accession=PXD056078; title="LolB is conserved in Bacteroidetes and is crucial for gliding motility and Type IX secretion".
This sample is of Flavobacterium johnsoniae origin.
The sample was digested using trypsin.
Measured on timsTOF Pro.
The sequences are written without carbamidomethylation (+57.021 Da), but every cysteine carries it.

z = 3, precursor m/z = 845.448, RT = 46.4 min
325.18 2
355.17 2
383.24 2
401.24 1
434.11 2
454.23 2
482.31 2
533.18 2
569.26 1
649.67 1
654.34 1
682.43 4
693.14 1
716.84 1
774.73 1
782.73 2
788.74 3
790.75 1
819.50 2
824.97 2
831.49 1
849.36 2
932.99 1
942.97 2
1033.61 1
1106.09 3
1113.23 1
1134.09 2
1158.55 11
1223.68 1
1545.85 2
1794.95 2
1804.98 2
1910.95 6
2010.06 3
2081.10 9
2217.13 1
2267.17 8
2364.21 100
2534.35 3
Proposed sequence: GLPGEAVDFTEAADKTIHTVVHVK
Confidence: 90%
Modified residues: none
Molecular formula: C113H180N30O36
Monoisotopic mass: 2533.3177 Da
Matched intensity: 74%
Bonds covered: 10 of 23
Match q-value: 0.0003
Termini: one end was not made by the enzyme
Ions assigned:
325.18 2 b4
355.17 2 ?
383.24 2 y3
401.24 1 y7-H2O(2+)
434.11 2 ?
454.23 2 b5
482.31 2 y4
533.18 2 ?
569.26 1 internal-PGEAVD
649.67 1 ?
654.34 1 ?
682.43 4 y6
693.14 1 ?
716.84 1 ?
774.73 1 ?
782.73 2 ?
788.74 3 y22(3+)
790.75 1 ?
819.50 2 ?
824.97 2 y15(2+)
831.49 1 ?
849.36 2 ?
932.99 1 ?
942.97 2 ?
1033.61 1 y9
1106.09 3 ?
1113.23 1 ?
1134.09 2 y21(2+)
1158.55 11 ?
1223.68 1 ?
1545.85 2 ?
1794.95 2 ?
1804.98 2 ?
1910.95 6 ?
2010.06 3 y18
2081.10 9 y19
2217.13 1 ?
2267.17 8 y21
2364.21 100 y22
2534.35 3 parent